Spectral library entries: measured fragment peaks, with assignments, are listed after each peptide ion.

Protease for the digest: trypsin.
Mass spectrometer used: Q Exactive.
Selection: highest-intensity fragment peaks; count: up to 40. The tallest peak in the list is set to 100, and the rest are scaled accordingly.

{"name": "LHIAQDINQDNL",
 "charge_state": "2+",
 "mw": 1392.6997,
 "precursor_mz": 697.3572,
 "peaks": {"166.061": 12, "169.097": 24, "175.119": 23, "188.071": 15, "201.123": 11, "205.097": 6, "223.155": [13, "a2"], "226.082": 7, "227.065": 10, "229.118": [13, "y2-NH3"], "234.124": 18, "238.118": 7, "243.109": 16, "249.159": 30, "251.150": [95, "b2"], "256.129": 18, "277.155": 11, "288.203": 100, "323.098": 6, "358.135": [13, "internal NQD"], "364.234": [60, "b3"], "425.166": 14, "428.215": [15, "internal IAQD"], "435.273": [8, "b4"], "438.124": 14, "500.281": 8, "563.328": [8, "b5"], "663.344": 54, "678.358": [81, "b6"], "732.413": 19, "763.450": 7, "791.453": 31, "792.407": 23, "845.494": 6, "863.424": 23, "885.402": 7, "950.460": 64, "951.451": 24, "1021.490": 58, "1118.542": 82}}
Match probability: 99%

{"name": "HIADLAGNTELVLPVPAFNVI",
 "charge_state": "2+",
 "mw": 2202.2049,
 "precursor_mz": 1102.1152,
 "peaks": {"159.091": 7, "169.097": 45, "169.134": 15, "175.119": 8, "183.149": 12, "185.165": 8, "197.128": 17, "201.124": 8, "211.144": 14, "214.119": 8, "223.155": [13, "a2"], "251.151": [14, "b2"], "262.118": 24, "283.140": 10, "316.166": [36, "internal PAF"], "361.187": [13, "internal FNV"], "371.241": 15, "385.187": 14, "402.214": 13, "413.182": 10, "430.209": [83, "internal PAFN"], "437.215": [20, "b4"], "501.283": 27, "512.251": 14, "529.278": [100, "internal PAFNV"], "550.301": [15, "b5"], "621.335": [17, "b6"], "643.347": [15, "y6-NH3"], "660.369": [53, "y6"], "792.400": [12, "b8"], "856.494": [7, "y8"], "1022.480": [22, "b10"], "1023.498": 7, "1135.568": [33, "b11"], "1217.618": [14, "b12-NH3"], "1234.638": [33, "b12"], "1235.657": 23, "1347.715": [45, "b13"], "1349.734": 7, "1543.850": [8, "b15"]}}
Match probability: 90%